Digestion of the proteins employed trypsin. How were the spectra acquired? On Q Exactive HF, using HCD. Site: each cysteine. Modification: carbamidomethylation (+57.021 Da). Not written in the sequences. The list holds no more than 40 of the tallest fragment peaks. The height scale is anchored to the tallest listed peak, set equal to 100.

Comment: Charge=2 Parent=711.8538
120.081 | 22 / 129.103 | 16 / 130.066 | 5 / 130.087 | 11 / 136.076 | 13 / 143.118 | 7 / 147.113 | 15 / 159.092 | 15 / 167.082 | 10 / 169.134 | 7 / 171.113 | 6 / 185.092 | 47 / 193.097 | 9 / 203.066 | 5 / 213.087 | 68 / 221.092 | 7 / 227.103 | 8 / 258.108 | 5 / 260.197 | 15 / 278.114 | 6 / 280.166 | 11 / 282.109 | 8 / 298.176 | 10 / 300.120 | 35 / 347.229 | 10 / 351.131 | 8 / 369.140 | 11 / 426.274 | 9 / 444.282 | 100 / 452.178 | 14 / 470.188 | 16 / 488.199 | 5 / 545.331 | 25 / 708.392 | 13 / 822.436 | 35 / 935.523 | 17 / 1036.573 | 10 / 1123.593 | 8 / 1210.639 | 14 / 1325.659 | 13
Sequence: PDSSTINYTPSLK - high
Mods: none
Calculated monoisotopic mass: 1421.7038 Da
Precursor mass error: -7.6 ppm
Precursor neutral mass: 1421.693 Da
Specificity: one end was not made by the enzyme
Fragment ions: 147.113 -> y1, 260.197 -> y2, 347.229 -> y3, 444.282 -> y4, 545.331 -> y5, 708.392 -> y6, 822.436 -> y7, 935.523 -> y8, 1036.573 -> y9, 1123.593 -> y10, 1210.639 -> y11, 1325.659 -> y12, 213.087 -> b2, 300.120 -> b3, 488.199 -> b5, 129.103 -> y1-H2O, 130.087 -> y1-NH3, 426.274 -> y4-H2O, 282.109 -> b3-H2O, 369.140 -> b4-H2O, 470.188 -> b5-H2O, 185.092 -> a2, 203.066 -> int. DS, 278.114 -> int. NY, 280.166 -> int. PSL-H2O, 298.176 -> int. PSL, 136.076 -> Y immonium